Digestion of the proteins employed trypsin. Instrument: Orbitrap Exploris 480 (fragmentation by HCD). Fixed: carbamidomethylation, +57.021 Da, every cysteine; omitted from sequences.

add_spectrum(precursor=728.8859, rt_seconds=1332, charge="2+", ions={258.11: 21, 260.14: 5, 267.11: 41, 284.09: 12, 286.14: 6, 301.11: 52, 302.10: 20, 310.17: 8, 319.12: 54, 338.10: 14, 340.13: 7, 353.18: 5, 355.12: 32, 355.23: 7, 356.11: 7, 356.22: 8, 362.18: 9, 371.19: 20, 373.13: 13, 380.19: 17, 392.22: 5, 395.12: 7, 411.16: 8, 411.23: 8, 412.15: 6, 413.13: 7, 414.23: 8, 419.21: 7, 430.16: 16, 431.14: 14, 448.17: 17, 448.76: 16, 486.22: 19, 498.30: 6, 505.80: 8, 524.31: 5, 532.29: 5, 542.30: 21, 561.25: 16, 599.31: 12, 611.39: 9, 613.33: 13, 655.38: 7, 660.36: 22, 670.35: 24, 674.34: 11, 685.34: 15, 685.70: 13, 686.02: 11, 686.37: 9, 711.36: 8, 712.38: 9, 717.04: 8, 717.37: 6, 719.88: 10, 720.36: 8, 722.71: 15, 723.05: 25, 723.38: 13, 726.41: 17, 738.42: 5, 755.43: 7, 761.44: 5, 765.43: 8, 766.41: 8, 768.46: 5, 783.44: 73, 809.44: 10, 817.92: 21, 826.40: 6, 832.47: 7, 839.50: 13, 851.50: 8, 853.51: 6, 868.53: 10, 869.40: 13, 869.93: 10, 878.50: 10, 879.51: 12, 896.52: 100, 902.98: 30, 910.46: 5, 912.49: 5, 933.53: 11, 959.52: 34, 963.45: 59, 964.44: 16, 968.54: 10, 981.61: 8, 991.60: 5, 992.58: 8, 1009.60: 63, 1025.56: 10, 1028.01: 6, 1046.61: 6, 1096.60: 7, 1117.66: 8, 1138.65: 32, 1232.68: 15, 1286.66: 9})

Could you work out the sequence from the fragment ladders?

The precursor sits at m/z 728.8859 with charge 2+, so the neutral mass is 1455.757 Da.

y ladder, starting at 19.018 for water plus a proton, read from the C-terminus:
y 319.12: +300.10 = a gap, left open
y 448.17: +129.05 = E
y 561.25: +113.08 = L/I
y 674.34: +113.09 = L/I
y 1286.66: +612.32 = a gap, left open
Intact peptide (MH+) less the final y ion: 170.10 = tentatively A + V, or G + L/I, order unknown

From a start of one proton (1.007), the b ions read from the N-terminal end:
b 286.14: +285.13 = tentatively E + R, or V + W, order unknown
b 414.23: +128.09 = K
b 542.30: +128.07 = Q
b 599.31: +57.01 = G
b 670.35: +71.04 = A
b 783.44: +113.09 = L/I
b 896.52: +113.08 = L/I
b 1009.60: +113.08 = L/I
b 1138.65: +129.05 = E
What is left from the last b ion to MH+ less water: 300.10 = tentatively H + Y, or N + W, order unknown

Across the two ladders, b 286.14 to the complement of y 1286.66: 115.03 = D

From these steps alone: <170.10>DKQGALLLE<300.10>. Any L could be I.

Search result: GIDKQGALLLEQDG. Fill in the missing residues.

The gap of 170.10 is GI, calculated 170.106.
The gap of 300.10 is QDG, calculated 300.107.
Peptide mass: 1455.757 Da (calculated).

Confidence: 99%
Peak assignments:
m/z 258.11: int(EQ)
m/z 286.14: b3
m/z 301.11: y3-H2O
m/z 302.10: y3-NH3
m/z 319.12: y3
m/z 353.18: int(LEQ-H2O)
m/z 355.12: int(EQD-H2O)
m/z 355.23: int(GALL)
m/z 356.22: int(LLE)
m/z 371.19: int(LEQ)
m/z 373.13: int(EQD)
m/z 392.22: b8^2+
m/z 414.23: b4
m/z 430.16: y4-H2O
m/z 431.14: y4-NH3
m/z 448.17: y4
m/z 448.76: b9^2+
m/z 486.22: int(LEQD)
m/z 542.30: b5
m/z 561.25: y5
m/z 599.31: b6
m/z 670.35: b7
m/z 674.34: y6
m/z 719.88: p-H2O^2+
m/z 765.43: b8-H2O
m/z 766.41: b8-NH3
m/z 783.44: b8
m/z 868.53: a9
m/z 878.50: b9-H2O
m/z 896.52: b9
m/z 981.61: a10
m/z 991.60: b10-H2O
m/z 992.58: b10-NH3
m/z 1009.60: b10
m/z 1138.65: b11
m/z 1286.66: y12